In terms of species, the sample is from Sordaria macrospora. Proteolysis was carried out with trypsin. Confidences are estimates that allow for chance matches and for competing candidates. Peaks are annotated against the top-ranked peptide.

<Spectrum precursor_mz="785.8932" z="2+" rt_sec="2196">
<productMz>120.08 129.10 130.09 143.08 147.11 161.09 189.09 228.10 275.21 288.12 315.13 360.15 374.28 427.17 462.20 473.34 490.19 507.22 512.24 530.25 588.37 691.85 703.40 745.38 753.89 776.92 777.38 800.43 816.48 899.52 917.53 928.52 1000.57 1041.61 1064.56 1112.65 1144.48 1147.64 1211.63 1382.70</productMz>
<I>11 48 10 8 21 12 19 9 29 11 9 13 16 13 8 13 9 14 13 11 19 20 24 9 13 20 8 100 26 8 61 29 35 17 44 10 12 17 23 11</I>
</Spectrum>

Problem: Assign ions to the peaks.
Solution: 147.11 y1, 275.21 y2, 374.28 y3, 473.34 y4, 588.37 y5, 703.40 y6, 816.48 y7, 917.53 y8, 1064.56 y9, 1211.63 y10, 1382.70 y12, 691.85 y12++, 189.09 b2, 360.15 b4, 507.22 b5, 129.10 y1-H2O, 130.09 y1-NH3, 899.52 y8-H2O, 1000.57 y9-CH4SO, 1147.64 y10-CH4SO, 228.10 b3-H2O, 490.19 b5-NH3, 161.09 a2, 753.89 prec-CH4SO++, 777.38 prec-NH3++, 120.08 imm. F

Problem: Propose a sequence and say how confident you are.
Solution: STGNFM(ox)TLDDVVKK
Estimated probability: 0.99
Other contenders: nothing close
Another precursor seems to contribute: ELSEALKPIAESQR, charge 2, m/z 785.92; its peaks: 530.25 b5, 800.43 y7, 928.52 y8, 1041.61 y9, 1112.65 y10